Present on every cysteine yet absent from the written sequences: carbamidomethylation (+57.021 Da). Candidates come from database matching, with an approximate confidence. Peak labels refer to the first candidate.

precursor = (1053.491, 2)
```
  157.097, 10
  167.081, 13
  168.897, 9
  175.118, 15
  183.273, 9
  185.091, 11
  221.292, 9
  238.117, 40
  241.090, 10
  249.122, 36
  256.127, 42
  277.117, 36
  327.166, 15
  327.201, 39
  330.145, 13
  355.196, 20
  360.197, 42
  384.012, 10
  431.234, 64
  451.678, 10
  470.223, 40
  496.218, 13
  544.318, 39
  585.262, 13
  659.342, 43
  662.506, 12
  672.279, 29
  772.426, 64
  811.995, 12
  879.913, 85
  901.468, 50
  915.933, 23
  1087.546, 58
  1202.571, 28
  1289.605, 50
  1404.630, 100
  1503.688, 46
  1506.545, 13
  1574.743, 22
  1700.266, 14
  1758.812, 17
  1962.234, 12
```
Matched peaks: 175.118 is y1 +R, 360.197 is y3 +GQ, 431.234 is y4 +A, 544.318 is y5 +I, 659.342 is y6 +D, 772.426 is y7 +L, 901.468 is y8 +E, 1087.546 is y9 +W, 1202.571 is y10 +D, 1289.605 is y11 +S, 1404.630 is y12 +D, 1503.688 is y13 +V, 1574.743 is y14 +A, 1758.812 is y16 +PS, 879.913 is y16++, 277.117 is b2 +EF, 330.145 is b3-H2O, 585.262 is b6-H2O, 249.122 is a2, 157.097 is internal-PS-CO, 167.081 is internal-PS-H2O, 185.091 is internal-PS, 238.117 is internal-APS-H2O, 256.127 is internal-APS, 327.166 is internal-APSA, 355.196 is internal-PSAV, 470.223 is internal-PSAVD
Candidates:
- EFAPSAVDSDWELDIAGQR	99%
Calculated monoisotopic mass: 2104.9702 Da
Backbone bonds with an ion: 15 of 18
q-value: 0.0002
From protein: Probable malate:quinone oxidoreductase (mqo, A0QVL2)
Protein positions: 382-400
Precursor neutral mass: 2104.967 Da

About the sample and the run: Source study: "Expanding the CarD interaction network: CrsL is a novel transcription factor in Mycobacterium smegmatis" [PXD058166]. Origin (species): Mycolicibacterium smegmatis. The sample: material: cells; genotype: wild type (untagged); time: stationary phase (24 h); medium: Middlebrook 7H9 with 0.2% glycerol and 0.05% Tween 80; extract: anti-FLAG immunoprecipitation eluate. The peptides come from proteins digested with trypsin. The peptide ions were fragmented by HCD; the mass spectrometer was Orbitrap Fusion Lumos.